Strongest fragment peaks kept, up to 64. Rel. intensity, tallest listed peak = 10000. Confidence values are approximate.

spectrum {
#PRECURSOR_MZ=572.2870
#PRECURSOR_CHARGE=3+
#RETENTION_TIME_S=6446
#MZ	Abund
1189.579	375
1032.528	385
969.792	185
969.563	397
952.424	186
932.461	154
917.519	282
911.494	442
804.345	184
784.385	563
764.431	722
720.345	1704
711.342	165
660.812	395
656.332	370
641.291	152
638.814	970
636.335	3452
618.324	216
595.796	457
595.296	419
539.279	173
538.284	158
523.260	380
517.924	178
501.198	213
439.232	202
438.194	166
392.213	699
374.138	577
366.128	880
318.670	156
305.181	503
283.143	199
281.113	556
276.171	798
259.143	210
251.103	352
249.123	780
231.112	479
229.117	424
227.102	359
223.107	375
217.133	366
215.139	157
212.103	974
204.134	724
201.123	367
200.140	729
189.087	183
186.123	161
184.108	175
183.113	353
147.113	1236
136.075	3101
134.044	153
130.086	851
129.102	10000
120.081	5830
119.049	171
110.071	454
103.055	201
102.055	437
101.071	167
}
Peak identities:
y1	147.113
y2	204.134
y3	305.181
y4	392.213
y5	539.279
y6	636.335
y6(2+)	318.670
y7	764.431
y8	911.494
y10	1189.579
y10(2+)	595.296
y11(2+)	638.814
y12(2+)	720.345
y13(2+)	784.385
y13(3+)	523.260
b2	276.171
b3	439.232
b5	641.291
b6	804.345
y1-H2O	129.102
y1-NH3	130.086
y2-H2O	186.123
y6-H2O	618.324
y12-H2O(2+)	711.342
b2-NH3	259.143
int(ST)	189.087
int(YS-CO)	223.107
int(YS)	251.103
int(YSD)	366.128
Imm-F	120.081
Imm-Y	136.075
y10(2+) M+1	595.796
Rank 1: FKYSDYFKPFSTGK - confident
Modified residues: none
Chemical formula: C84H115N17O22
Monoisotopic mass: 1713.8403 Da
Matched intensity: 77%
Backbone bonds with an ion: 13 of 13
From protein: Cytochrome P450 2E1 (CYP2E1, P05181)
Location: 421-434
Taxon: Homo sapiens
Observed mass: 1713.839 Da

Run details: Sampled organism(s): Homo sapiens. Conditions of this sample: method: Q Exactive, LC-MS/MS. The peptides come from proteins digested with trypsin. For these spectra the fragmentation method was HCD.